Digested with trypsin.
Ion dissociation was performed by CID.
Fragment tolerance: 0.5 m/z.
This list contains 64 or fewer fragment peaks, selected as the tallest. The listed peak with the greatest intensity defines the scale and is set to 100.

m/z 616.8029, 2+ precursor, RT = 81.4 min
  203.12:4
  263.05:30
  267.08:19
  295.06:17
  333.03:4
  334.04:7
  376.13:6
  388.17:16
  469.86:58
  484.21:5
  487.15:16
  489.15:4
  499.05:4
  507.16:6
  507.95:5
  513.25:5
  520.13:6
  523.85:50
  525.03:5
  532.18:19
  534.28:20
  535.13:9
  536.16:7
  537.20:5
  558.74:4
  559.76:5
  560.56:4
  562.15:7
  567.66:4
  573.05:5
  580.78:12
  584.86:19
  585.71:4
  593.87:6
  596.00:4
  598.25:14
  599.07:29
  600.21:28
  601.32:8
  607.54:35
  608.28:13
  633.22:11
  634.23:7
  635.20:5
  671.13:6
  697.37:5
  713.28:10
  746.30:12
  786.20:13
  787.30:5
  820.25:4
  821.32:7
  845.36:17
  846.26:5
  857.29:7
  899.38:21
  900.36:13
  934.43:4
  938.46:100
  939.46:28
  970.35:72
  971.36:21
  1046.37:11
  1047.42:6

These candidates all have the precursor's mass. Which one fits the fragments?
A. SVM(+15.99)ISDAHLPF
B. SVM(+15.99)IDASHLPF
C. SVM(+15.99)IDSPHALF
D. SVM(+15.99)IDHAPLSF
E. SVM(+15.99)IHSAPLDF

Candidate B: SVM(+15.99)IDASHLPF.

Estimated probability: 99%
Peak annotations: 970.35 [b_9]; 523.85 [y_9^2]; 607.54 [precursor-H2O^2]; 263.05 [y_2]; 600.21 [y_5]; 971.36 [b_9 M+1]; 899.38 [y_8]; 534.28 [b_10^2]; 786.20 [y_7]; 900.36 [y_8 M+1]; 633.22 [b_6]; 1046.37 [y_9]; 601.32 [y_5 M+1]; 334.04 [b_3]; 857.29 [b_8]; 562.15 [b_5]; 1047.42 [y_9 M+1]; 376.13 [y_3]; 513.25 [y_4]; 787.30 [y_7 M+1]